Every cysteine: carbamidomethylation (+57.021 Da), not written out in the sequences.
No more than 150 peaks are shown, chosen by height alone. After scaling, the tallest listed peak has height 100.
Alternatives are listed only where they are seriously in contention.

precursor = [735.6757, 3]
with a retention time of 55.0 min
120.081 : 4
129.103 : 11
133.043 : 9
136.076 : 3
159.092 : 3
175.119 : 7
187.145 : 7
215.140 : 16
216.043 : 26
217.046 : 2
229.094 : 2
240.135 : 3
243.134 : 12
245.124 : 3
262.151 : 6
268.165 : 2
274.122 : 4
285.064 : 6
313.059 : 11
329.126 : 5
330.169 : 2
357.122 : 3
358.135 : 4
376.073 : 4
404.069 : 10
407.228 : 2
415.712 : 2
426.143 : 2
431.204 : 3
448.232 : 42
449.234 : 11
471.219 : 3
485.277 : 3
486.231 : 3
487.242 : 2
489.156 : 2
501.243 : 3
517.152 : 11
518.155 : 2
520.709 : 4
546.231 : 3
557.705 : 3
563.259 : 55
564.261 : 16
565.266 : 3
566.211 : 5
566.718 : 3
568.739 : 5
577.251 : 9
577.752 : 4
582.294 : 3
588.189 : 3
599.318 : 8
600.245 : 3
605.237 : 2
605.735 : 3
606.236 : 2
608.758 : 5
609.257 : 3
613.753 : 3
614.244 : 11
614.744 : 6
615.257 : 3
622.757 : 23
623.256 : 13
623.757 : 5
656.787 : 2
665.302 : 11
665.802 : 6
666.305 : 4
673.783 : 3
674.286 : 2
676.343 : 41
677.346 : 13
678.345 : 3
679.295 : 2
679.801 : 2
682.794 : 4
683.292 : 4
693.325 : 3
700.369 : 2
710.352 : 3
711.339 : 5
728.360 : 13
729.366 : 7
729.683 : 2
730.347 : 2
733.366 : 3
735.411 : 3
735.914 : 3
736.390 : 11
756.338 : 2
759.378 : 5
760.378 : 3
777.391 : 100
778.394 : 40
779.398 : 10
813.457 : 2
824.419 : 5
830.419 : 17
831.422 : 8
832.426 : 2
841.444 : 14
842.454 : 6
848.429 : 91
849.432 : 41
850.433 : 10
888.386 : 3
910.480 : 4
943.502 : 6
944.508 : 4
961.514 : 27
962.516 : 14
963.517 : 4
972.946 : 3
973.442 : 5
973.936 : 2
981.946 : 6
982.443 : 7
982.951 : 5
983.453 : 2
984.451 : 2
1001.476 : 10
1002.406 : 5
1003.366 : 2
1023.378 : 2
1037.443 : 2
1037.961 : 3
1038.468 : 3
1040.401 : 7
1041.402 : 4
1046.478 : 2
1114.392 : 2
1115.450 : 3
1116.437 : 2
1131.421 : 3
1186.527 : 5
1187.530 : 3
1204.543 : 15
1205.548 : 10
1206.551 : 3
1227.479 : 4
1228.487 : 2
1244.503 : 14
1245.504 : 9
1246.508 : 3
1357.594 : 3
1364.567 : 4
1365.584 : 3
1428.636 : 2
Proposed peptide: IEKNNELCY(ph)LATIDWSR
Reliability: near certain, 99%
Mods: phosphorylation on Y9
Theoretical neutral mass: 2203.9973 Da
Precursor error: +3.6 ppm
Protein's organism: Homo sapiens
Explained peaks: 133.043: C(cam) immonium; 136.076: Y immonium; 159.092: W immonium; 175.119: y1+; 215.140: a2+; 216.043: Y(ph) immonium; 217.046: Y(ph) immonium M+1; 229.094: NN internal; 243.134: b2+; 245.124: y2-NH3+; 262.151: y2+; 274.122: LC internal; 329.126: Y(ph)L-CO internal; 330.169: TID internal; 357.122: Y(ph)L internal; 358.135: NNE internal; 376.073: CY(ph)-CO internal; 404.069: CY(ph) internal; 415.712: y7-H2O++; 431.204: y3-NH3+; 448.232: y3+; 449.234: y3+ M+1; 471.219: NNEL internal; 485.277: b4+; 486.231: EKNN internal; 501.243: b8++; 517.152: LCY(ph) internal; 518.155: LCY(ph) internal M+1; 546.231: y4-NH3+; 563.259: y4+; 564.261: y4+ M+1; 565.266: y4+ M+2; 582.294: b5-NH3+; 588.189: CY(ph)LA internal; 599.318: b5+; 613.753: b9-H2O++; 614.244: b9-NH3++; 614.744: b9-NH3++ M+1; 622.757: b9++; 623.256: b9++ M+1; 623.757: b9++ M+2; 673.783: y10-H2O++; 674.286: y10-H2O++ M+1; 676.343: y5+; 677.346: y5+ M+1; 678.345: y5+ M+2; 679.295: b10++; 679.801: b10++ M+1; 682.794: y10++; 683.292: y10++ M+1; 700.369: a6+; 710.352: b6-H2O+; 711.339: b6-NH3+; 728.360: b6+; 729.366: b6+ M+1; 756.338: b12-H2O++; 759.378: y6-H2O+; 760.378: y6-H2O+ M+1; 777.391: y6+; 778.394: y6+ M+1; 779.398: y6+ M+2; 824.419: b7-NH3+; 830.419: y7-H2O+; 831.422: y7-H2O+ M+1; 832.426: y7-H2O+ M+2; 841.444: b7+; 842.454: b7+ M+1; 848.429: y7+; 849.432: y7+ M+1; 850.433: y7+ M+2; 943.502: y8-H2O+; 944.508: y8-H2O+ M+1; 961.514: y8+; 962.516: y8+ M+1; 963.517: y8+ M+2; 972.946: y15-H2O++; 973.442: y15-NH3++; 973.936: y15-NH3++ M+1; 981.946: y15++; 982.443: y15++ M+1; 982.951: y15++ M+2; 983.453: y15++ M+3; 984.451: b8-NH3+; 1001.476: b8+; 1037.961: y16-NH3++; 1038.468: y16-NH3++ M+1; 1186.527: y9-H2O+; 1187.530: y9-H2O+ M+1; 1204.543: y9+; 1205.548: y9+ M+1; 1206.551: y9+ M+2; 1227.479: b9-NH3+; 1228.487: b9-NH3+ M+1; 1244.503: b9+; 1245.504: b9+ M+1; 1246.508: b9+ M+2; 1357.594: b10+; 1364.567: y10+; 1428.636: b11+

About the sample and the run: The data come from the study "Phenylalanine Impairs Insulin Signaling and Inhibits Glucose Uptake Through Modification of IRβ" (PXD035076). The sample analysed here came from Homo sapiens. The study asks whether phenylalanine impairs insulin signalling by modifying the insulin receptor. FLAG-tagged insulin receptor was expressed in HepG2 cells grown without or with methyl-phenylalanine, immunoprecipitated and analysed by LC-MS/MS to detect phenylalanylation of lysine 1057/1079 of the receptor beta chain. The proteins had been digested by trypsin. Instrument: Orbitrap Fusion Lumos (fragmentation by HCD).